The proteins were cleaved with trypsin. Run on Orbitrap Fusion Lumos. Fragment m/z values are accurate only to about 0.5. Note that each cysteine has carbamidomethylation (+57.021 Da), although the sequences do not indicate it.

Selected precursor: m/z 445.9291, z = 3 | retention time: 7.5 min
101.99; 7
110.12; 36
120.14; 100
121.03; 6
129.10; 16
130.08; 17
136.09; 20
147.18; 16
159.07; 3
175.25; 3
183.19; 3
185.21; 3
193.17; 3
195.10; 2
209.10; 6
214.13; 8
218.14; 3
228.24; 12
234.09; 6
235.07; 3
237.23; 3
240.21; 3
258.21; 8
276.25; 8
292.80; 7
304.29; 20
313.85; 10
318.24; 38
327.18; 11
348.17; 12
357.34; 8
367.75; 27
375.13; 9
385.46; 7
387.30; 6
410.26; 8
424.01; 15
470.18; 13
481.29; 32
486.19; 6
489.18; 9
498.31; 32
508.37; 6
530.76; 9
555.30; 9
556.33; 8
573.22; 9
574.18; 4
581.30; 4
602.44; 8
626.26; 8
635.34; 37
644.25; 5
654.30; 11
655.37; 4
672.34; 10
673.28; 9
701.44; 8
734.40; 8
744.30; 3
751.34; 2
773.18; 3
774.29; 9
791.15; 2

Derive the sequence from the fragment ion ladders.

In neutral form, the 3+ precursor at m/z 445.9291 has a mass of 1334.765 Da.

y series, C-terminal residue first, counted from water plus a proton (19.018):
y1 147.18: +128.16 = K/Q
y2 276.25: +129.07 = E
y3 375.13: +98.88 = V
y4 489.18: +114.05 = N
y5 602.44: +113.26 = L/I
y6 701.44: +99.00 = V
Spacing between the final y ion and MH+: 634.33 = a gap, not read here

Beginning at a proton (1.007), read the b ions from the N-terminus:
b 498.31: +497.30 = a gap, not read here
b 635.34: +137.03 = H
b 734.40: +99.06 = V

What the steps support is {497.30}HVLNVE(K/Q); they leave the rest open. Each L may be isoleucine.

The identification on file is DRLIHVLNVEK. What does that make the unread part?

DRLI accounts for the 497.30 gap (calc. 497.296).
Total: 1334.767 Da calculated, 1334.765 Da from the precursor.

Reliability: confident
Identified fragments:
110.12,immonium H
129.10,y1-H2O
130.08,y1-NH3
147.18,y1
193.17,b3++
258.21,y2-H2O
276.25,y2
318.24,b5++ or y8+++
367.75,b6++
375.13,y3
481.29,b8++
489.18,y4
498.31,b4
530.76,b9++
602.44,y5
635.34,b5
701.44,y6
734.40,b6